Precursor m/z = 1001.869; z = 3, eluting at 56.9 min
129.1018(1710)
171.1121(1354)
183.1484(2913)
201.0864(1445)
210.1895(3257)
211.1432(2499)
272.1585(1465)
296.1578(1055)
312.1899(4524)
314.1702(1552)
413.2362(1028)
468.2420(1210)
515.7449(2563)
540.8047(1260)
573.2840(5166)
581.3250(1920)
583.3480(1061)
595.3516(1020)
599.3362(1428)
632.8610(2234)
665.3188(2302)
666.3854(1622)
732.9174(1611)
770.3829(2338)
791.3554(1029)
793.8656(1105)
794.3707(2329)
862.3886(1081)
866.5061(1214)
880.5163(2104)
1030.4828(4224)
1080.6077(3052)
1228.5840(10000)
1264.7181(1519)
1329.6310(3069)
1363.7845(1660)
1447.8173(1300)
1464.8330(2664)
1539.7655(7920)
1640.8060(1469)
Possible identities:
1) EALATLKPQAGIAVTPITPTPAASMPAEEK [0.90]
Theoretical neutral mass: 3002.5998 Da
Explained intensity: 85%
Source protein: Pre-mRNA-processing factor 19 (LOC116308026, A0A6P8JCD1)
Protein positions: 234-263
Measured neutral mass: 3002.585 Da
Stretches of unproven order: E1-A2, A4-L6, K7-G11, I12-A13, P16-I17, P19-T20, P21-A22, S24-M25, P26-K30
Fragment ions: 1228.58 -> y12, 1539.77 -> y15, 573.28 -> y5, 312.19 -> internal TPI, 1030.48 -> y10, 1329.63 -> y13, 1080.61 -> b11, 183.15 -> internal PI-CO, 1464.83 -> b15, 515.74 -> y10++, 211.14 -> internal PI, 770.38 -> y15++, 665.32 -> y13++, 632.86 -> b13++, 581.33 -> b6-H2O, 129.10 -> y1-H2O, 1363.78 -> b14, 732.92 -> b15++, 314.17 -> b3, 1264.72 -> b13, 1640.81 -> y16, 272.16 -> internal AVT, 201.09 -> b2, 599.34 -> b6, 171.11 -> internal GI, 1447.82 -> b15-NH3, 540.80 -> b11++, 468.24 -> b5-H2O, 862.39 -> y8, 296.16 -> b3-H2O, 791.36 -> y7, 413.24 -> internal TPIT

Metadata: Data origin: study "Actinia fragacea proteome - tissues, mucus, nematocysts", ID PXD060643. The sample comes from Actinia fragacea. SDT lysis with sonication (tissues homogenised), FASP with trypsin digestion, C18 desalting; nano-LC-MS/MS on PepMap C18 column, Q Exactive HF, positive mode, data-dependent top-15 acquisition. Sample conditions: extract: SDT buffer protein extract, trypsin digest. The digestion used trypsin. MS/MS on Q Exactive HF, fragmentation by HCD.